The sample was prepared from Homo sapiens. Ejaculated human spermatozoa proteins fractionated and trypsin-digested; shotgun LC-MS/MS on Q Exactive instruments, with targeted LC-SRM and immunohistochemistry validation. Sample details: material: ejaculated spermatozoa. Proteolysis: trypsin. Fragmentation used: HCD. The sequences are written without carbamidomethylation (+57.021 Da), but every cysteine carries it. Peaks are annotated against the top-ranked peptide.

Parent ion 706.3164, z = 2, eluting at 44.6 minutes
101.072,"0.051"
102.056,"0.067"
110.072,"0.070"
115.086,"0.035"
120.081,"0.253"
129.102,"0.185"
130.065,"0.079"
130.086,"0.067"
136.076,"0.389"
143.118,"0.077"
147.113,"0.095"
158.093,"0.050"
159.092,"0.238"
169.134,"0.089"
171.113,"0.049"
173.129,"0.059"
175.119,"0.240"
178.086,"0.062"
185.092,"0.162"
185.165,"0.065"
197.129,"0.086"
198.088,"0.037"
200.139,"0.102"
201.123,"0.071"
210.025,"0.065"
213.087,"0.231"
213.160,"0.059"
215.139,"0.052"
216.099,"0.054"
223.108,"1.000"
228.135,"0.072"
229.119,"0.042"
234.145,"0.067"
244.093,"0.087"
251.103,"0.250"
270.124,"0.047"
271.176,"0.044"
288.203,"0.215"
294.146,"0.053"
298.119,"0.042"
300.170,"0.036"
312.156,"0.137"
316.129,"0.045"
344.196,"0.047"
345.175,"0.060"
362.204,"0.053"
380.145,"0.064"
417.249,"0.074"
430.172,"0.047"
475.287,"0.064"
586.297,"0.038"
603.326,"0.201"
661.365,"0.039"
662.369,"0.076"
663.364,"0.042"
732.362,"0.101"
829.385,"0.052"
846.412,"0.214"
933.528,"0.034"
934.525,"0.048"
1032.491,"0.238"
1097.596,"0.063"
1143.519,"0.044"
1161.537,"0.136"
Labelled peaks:
| m/z | ion |
|---|---|
| 102.06 | E immonium |
| 136.08 | Y immonium |
| 158.09 | y1-NH3 |
| 159.09 | W immonium |
| 175.12 | y1 |
| 216.10 | NE-CO internal |
| 223.11 | a2 |
| 244.09 | NE internal |
| 251.10 | b2 |
| 271.18 | y2-NH3 |
| 288.20 | y2 |
| 298.12 | EW-H2O internal |
| 316.13 | EW internal |
| 380.15 | b3 |
| 417.25 | y3 |
| 430.17 | EWN internal |
| 586.30 | y4-NH3 |
| 603.33 | y4 |
| 732.36 | y5 |
| 829.39 | y6-NH3 |
| 846.41 | y6 |
| 1032.49 | y7 |
| 1143.52 | y8-H2O |
| 1161.54 | y8 |
ID: SYEWNEWELR 99%
Modifications: none; Formula: C65H86N16O20; Intensity explained: 56%; Bond coverage: 8 of 9; Protein match: Cilia- and flagella-associated protein 206 (CFAP206, Q8IYR0); Location: 531-540; Taxon: Homo sapiens